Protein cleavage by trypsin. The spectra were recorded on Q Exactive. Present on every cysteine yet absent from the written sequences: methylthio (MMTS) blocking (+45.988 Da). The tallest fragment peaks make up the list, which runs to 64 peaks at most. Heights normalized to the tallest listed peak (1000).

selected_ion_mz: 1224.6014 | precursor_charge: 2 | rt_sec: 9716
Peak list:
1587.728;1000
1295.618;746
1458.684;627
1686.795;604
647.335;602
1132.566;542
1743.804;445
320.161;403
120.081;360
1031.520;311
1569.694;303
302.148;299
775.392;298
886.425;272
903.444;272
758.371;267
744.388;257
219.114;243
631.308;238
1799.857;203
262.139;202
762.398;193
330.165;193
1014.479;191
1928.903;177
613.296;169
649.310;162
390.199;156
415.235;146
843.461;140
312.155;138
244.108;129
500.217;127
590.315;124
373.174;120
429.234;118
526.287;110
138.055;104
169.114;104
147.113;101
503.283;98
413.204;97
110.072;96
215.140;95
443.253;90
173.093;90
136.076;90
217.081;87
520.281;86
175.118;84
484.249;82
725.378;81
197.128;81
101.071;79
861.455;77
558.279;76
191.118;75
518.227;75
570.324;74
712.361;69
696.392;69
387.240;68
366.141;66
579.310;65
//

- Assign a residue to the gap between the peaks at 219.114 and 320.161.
  Difference 101.047, in line with threonine (T) (residue mass 101.048).

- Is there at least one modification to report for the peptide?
  No reportable modification.

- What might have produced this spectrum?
  FATLSELVEYYTQQQGSLQDK 99%

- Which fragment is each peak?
  147.113: y1+ +K, 262.139: y2+ +D, 390.199: y3+ +Q, 503.283: y4+ +L, 590.315: y5+ +S, 647.335: y6+ +G, 775.392: y7+ +Q, 903.444: y8+ +Q, 1031.520: y9+ +Q, 1132.566: y10+ +T, 1295.618: y11+ +Y, 1458.684: y12+ +Y, 1587.728: y13+ +E, 1686.795: y14+ +V, 1799.857: y15+ +L, 1928.903: y16+ +E, 219.114: b2+ +FA, 320.161: b3+ +T, 520.281: b5+ +LS, 649.310: b6+ +E, 762.398: b7+ +L, 861.455: b8+ +V, 373.174: y3-NH3+, 758.371: y7-NH3+, 886.425: y8-NH3+, 1014.479: y9-NH3+, 558.279: y10-NH3++, 1569.694: y13-H2O+, 302.148: b3-H2O+, 415.235: b4-H2O+, 631.308: b6-H2O+, 744.388: b7-H2O+, 843.461: b8-H2O+, 191.118: a2+, 173.093: internal AT, 197.128: internal TL-H2O, 215.140: internal TL, 217.081: internal SE, 312.155: internal LSE-H2O, 330.165: internal LSE, 429.234: internal SELV, 101.071: imm(Q), 120.081: imm(F), 136.076: imm(Y)

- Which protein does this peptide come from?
  Tyrosine-protein phosphatase non-receptor type (PTPN6, A0A3Q2UCN1), residues 71 to 91; number of other genes with the same peptide: 2.

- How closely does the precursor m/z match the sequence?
  The error is +1.1 ppm, given a calculated m/z of 1224.6001.

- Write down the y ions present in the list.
  y1, y2, y3, y4, y5, y6, y7, y8, y9, y10, y11, y12, y13, y14, y15 and y16.

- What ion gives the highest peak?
  m/z 1587.728, ion y13+, the last 13 residues (EYYTQQQGSLQDK), charge 1+.